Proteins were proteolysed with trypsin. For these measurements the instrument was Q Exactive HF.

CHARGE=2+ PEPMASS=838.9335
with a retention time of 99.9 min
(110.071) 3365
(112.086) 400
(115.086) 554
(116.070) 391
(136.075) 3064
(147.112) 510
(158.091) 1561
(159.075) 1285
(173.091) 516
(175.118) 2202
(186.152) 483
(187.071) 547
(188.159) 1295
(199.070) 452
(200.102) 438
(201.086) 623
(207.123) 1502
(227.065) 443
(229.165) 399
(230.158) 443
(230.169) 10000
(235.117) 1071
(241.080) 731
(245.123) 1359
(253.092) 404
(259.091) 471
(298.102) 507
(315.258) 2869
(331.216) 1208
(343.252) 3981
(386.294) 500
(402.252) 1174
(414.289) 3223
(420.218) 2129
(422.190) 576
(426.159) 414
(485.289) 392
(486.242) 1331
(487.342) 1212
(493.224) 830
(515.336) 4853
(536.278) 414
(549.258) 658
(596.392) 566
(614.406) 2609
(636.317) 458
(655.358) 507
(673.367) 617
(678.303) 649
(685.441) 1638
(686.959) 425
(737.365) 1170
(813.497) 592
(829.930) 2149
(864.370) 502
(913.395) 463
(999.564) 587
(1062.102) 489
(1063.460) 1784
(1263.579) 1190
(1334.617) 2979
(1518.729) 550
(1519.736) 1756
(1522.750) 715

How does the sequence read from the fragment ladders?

Precursor m/z 838.9335 at 2+ works out to 1675.852 Da neutral mass.

y ions, from the C-terminus, starting at water plus a proton (19.018):
y1 175.118: +156.100 = R
y 420.218: +245.100 = possibly M + N
y 549.258: +129.040 = E
y 678.303: +129.045 = E
y 864.370: +186.067 = possibly W, or A + D, or E + G
y 1063.460: +199.090 = possibly A + Q
y 1263.579: +200.119 = possibly L/I + S, or T + V
y 1334.617: +71.038 = A
Gap between the last y ion and the whole peptide (MH+): 342.24 = L/I with the terminal +229.16

b ladder as read from the N-terminus, with a proton (1.007) as the base:
b1 343.252: +342.245 = L/I with the terminal +229.16
b2 414.289: +71.037 = A
b3 515.336: +101.047 = T
b4 614.406: +99.070 = V
b5 685.441: +71.035 = A
b6 813.497: +128.056 = Q
b 999.564: +186.067 = possibly W, or A + D, or E + G

These steps get as far as [TMT6plex]-LATVAQ[gap 186.067]EE[gap 245.100]R, leaving the gaps open. L stands for leucine or isoleucine, which have the same mass.

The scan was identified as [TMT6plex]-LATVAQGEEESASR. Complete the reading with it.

186.067 Da is GE, whose residues add up to 186.064.
245.100 Da is SAS, whose residues add up to 245.101.
Total: 1675.858 Da calculated, 1675.852 Da from the precursor.

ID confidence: very strong
Identified fragments: 112.086 = imm R-NH3, 158.091 = y1-NH3, 159.075 = SA internal, 173.091 = AT internal, 175.118 = y1, 187.071 = GE internal, 200.102 = AQ internal, 230.169 = intact tag, 241.080 = EE-H2O internal, 245.123 = y2-NH3, 259.091 = EE internal, 315.258 = a1, 343.252 = b1, 386.294 = a2, 414.289 = b2, 420.218 = y4, 487.342 = a3, 515.336 = b3, 549.258 = y5, 596.392 = b4-H2O, 614.406 = b4, 678.303 = y6, 685.441 = b5, 813.497 = b6, 829.930 = prec-H2O^2, 864.370 = y8, 999.564 = b8, 1063.460 = y10, 1263.579 = y12, 1334.617 = y13